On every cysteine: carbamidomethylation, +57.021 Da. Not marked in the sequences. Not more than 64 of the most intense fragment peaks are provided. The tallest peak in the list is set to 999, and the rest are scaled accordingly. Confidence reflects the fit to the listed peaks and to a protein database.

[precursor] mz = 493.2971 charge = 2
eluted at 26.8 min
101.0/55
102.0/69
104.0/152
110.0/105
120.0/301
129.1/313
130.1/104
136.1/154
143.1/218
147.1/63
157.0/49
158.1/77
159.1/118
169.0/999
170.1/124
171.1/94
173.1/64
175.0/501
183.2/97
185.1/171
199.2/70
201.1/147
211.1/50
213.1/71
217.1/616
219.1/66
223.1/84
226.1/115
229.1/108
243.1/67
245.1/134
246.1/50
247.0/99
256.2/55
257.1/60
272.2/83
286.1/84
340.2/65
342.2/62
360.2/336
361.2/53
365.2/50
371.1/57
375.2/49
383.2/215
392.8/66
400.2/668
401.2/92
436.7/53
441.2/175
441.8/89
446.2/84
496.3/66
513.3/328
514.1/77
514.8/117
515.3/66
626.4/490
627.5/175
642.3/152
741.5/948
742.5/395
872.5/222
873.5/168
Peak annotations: 104.0 (immonium M), 157.0 (y1-H2O), 158.1 (y1-NH3), 175.0 (y1), 217.1 (a2), 245.1 (b2), 257.1 (y4++), 286.1 (y2-NH3), 342.2 (b3-H2O), 360.2 (b3), 361.2 (b3 iso1), 371.1 (y6++), 383.2 (y3-NH3), 400.2 (y3), 401.2 (y3 iso1), 436.7 (y7++), 496.3 (y4-NH3), 513.3 (y4), 514.1 (y4 iso1), 626.4 (y5), 627.5 (y5 iso1), 741.5 (y6), 742.5 (y6 iso1), 872.5 (y7)
Sequence: LMDLLPKR
ID confidence: 99%
Precursor error: +0.6 ppm; Taxon: Homo sapiens; Neutral mass: 984.580 Da; Order not shown by the fragments: P6-K7

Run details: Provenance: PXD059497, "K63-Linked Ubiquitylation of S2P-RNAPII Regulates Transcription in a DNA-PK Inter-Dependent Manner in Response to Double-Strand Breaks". The sample material stems from Homo sapiens. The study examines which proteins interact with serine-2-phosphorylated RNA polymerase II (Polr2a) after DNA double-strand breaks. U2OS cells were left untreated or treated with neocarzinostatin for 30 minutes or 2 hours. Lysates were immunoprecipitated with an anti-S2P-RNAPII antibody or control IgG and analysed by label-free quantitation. enzyme=trypsin. Peptides were fragmented with HCD and the spectra were recorded on Orbitrap Fusion Lumos. Fragment masses are of low resolution, good to about 0.5 m/z.